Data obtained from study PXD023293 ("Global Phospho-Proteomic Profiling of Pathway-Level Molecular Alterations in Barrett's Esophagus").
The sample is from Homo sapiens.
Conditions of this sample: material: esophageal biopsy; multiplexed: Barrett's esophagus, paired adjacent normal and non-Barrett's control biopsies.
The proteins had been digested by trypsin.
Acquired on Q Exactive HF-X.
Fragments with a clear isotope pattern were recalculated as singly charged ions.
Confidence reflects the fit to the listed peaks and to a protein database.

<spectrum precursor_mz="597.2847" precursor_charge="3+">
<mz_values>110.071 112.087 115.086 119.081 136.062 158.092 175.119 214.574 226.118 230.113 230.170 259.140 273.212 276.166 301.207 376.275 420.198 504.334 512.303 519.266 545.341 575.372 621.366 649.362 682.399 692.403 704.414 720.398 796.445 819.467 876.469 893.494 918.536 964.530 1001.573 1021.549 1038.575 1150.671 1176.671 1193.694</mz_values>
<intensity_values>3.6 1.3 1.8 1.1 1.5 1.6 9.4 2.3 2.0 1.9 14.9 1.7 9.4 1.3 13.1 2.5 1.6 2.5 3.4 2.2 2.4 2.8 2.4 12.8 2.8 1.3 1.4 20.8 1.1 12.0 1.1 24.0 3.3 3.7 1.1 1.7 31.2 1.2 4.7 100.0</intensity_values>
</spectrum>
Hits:
1. TQESGDQDPQEAQK[+229.1629] 85%
Elemental formula: C69[13C]4H117N20[15N]O31
Precursor error: -0.3 ppm
Matched intensity: 8%
Cleavages seen: 5 of 13
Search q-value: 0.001
Protein: Ladinin-1 (LAD1, O00515)
Residues: 482-495
Protein's organism: Homo sapiens
Stretches of unproven order: T1-Q2, E3-Q10
Fragment ions:
376.275 y1+
504.334 y2+
575.372 y3+
704.414 y4+
230.113 b2+
230.170 whole tag